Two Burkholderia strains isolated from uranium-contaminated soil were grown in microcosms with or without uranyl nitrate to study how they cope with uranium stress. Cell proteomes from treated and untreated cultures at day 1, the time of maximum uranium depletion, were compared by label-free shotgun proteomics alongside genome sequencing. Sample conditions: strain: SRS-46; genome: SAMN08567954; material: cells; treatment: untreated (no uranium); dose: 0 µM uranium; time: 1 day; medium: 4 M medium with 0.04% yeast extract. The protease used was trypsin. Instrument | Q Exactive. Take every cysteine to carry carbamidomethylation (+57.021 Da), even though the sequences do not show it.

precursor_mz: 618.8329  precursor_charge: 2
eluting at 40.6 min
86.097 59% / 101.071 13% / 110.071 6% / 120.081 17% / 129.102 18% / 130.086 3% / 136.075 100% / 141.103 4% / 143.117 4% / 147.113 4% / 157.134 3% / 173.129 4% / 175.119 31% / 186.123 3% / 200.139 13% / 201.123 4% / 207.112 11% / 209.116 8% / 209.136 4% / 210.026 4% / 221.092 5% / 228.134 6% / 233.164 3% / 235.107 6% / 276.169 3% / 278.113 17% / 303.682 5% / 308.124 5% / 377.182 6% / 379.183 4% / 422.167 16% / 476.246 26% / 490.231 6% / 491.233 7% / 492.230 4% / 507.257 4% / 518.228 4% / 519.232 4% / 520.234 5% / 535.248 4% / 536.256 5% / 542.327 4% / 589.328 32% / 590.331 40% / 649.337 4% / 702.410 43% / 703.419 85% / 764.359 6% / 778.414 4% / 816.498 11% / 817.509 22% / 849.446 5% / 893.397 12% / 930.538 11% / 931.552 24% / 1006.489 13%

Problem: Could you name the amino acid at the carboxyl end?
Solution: Arginine, R.

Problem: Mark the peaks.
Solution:
86.097	imm. L/I
136.075	imm. Y
175.119	y1
200.139	int(NI-CO)
221.092	int(GY)
228.134	int(NI)
278.113	int(YN)
308.124	b3
377.182	y3
422.167	b4
476.246	y4
507.257	a5
518.228	b5-NH3
535.248	b5
589.328	y5
702.410	y6

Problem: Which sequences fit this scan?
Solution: SGYNILIVSDR (99%)

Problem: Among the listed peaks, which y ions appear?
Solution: y1, y3, y4, y5 and y6.

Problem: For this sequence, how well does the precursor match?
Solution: The calculated m/z comes out at 618.8328, for an error of +0.2 ppm.